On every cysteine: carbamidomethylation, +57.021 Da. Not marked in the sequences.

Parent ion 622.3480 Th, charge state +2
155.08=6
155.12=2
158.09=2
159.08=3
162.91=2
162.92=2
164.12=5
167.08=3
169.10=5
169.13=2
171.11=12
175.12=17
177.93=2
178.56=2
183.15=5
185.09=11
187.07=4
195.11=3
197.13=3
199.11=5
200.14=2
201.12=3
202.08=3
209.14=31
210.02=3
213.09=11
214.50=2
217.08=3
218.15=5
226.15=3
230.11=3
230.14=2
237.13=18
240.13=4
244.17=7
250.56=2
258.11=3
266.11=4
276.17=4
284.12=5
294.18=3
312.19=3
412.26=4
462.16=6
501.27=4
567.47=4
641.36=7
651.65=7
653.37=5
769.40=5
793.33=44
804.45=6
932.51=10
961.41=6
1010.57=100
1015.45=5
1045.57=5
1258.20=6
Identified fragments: a2 171.11 | b2 199.11 | y2-H2O 200.14 | y2-NH3 201.12 | y2 218.15 | b3-H2O 294.18 | b3 312.19 | y7 804.45 | y8 932.51 | y9 1045.57
Hits:
1. TPLQEKESIAK (low)
Observed mass: 1242.681 Da

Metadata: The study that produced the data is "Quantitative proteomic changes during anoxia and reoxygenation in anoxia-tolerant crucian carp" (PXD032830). The sample: organism: Carassius carassius. Digestion was done with trypsin. The peptides were measured on Q Exactive.